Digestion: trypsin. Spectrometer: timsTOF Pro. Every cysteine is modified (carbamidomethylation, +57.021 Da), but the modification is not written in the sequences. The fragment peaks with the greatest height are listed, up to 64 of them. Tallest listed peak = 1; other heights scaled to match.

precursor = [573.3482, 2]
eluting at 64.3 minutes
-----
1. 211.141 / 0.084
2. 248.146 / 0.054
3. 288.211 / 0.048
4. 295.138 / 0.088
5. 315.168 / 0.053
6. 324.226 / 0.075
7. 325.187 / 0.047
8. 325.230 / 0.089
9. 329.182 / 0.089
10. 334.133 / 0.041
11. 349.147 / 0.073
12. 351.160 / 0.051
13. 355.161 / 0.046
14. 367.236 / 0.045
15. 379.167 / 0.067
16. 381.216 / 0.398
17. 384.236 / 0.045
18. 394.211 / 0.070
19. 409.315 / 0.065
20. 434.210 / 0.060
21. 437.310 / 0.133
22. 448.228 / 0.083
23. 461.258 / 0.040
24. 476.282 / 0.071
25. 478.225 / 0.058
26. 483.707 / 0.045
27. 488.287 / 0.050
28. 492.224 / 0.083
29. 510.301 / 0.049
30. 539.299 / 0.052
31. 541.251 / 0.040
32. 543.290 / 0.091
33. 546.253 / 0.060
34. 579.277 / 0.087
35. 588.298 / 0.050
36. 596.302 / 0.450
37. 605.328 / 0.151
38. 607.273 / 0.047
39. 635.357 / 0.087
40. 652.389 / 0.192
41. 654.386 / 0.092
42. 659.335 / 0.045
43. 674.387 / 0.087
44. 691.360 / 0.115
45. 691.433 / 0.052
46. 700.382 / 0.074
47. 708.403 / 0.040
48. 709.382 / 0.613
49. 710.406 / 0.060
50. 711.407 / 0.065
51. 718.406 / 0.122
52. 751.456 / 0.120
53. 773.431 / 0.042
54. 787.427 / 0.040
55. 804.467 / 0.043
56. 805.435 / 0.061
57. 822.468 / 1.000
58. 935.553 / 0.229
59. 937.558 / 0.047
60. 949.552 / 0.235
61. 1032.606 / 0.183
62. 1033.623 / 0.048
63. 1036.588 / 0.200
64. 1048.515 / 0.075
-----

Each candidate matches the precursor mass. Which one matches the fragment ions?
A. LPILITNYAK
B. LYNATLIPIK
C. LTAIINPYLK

The peptide is LPILITNYAK (A). Matching b and y ions: 9 for A, 1 for B and 1 for C.

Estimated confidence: 99%
Identified fragments:
mz,ion
381.22,y3
596.30,y5
709.38,y6
822.47,y7
935.55,y8
1032.61,y9
211.14,b2
324.23,b3
437.31,b4
478.23,y4-NH3
579.28,y5-NH3
804.47,y7-H2O
805.44,y7-NH3
409.32,a4
329.18,int. ITN
349.15,int. NYA